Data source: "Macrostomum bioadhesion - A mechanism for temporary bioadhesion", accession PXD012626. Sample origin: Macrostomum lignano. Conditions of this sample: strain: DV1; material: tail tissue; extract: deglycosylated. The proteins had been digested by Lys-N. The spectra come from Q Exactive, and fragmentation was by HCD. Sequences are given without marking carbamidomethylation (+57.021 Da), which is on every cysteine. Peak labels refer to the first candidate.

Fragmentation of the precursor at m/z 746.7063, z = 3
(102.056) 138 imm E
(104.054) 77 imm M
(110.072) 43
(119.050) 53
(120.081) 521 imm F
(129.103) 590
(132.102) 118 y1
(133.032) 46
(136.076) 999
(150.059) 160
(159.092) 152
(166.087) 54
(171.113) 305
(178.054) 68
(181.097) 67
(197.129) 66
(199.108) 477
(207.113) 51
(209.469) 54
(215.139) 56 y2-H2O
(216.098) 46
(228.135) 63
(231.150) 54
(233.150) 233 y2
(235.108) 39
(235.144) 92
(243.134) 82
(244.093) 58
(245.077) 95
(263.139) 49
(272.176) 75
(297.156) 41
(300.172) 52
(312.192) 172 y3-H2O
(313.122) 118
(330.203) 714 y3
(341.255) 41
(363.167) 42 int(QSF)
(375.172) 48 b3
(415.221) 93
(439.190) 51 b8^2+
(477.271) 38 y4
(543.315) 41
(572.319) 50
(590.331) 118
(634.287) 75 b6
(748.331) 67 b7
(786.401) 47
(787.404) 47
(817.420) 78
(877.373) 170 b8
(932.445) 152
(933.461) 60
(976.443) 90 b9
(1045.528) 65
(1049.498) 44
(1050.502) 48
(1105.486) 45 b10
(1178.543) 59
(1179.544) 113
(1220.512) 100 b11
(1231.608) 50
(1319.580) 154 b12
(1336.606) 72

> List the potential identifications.
KMDSTANEVEDVKVQSFPTI
Probability correct: 0.99

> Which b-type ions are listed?
b3, b6, b7, b8, b9, b10, b11 and b12.

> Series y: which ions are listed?
y1, y2, y3 and y4.